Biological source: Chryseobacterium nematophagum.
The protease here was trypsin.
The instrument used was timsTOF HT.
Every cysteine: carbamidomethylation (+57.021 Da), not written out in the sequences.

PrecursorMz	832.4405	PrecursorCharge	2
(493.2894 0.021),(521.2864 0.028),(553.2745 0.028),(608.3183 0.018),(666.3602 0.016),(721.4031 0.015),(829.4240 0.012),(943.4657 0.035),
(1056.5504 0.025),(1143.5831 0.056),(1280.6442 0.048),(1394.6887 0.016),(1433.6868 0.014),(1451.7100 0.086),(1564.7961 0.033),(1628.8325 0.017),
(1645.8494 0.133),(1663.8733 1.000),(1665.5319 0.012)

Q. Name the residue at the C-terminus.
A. R = arginine.

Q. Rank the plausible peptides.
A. VIGNHSINYLGGYTR
Estimated probability: 99%

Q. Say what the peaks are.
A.
- 553.2745: y5
- 666.3602: y6
- 829.4240: y7
- 943.4657: y8
- 1056.5504: y9
- 1143.5831: y10
- 1280.6442: y11
- 1394.6887: y12
- 1451.7100: y13
- 1564.7961: y14
- 521.2864: b5
- 608.3183: b6
- 721.4031: b7
- 1433.6868: y13-H2O
- 493.2894: a5
- 1663.8733: precursor

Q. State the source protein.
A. RHS repeat-associated core domain-containing protein (D1632_08345, A0A3M7LCB2), residues 441 to 455 (other genes whose proteins hold it: 6).

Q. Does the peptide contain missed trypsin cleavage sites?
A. Zero missed sites.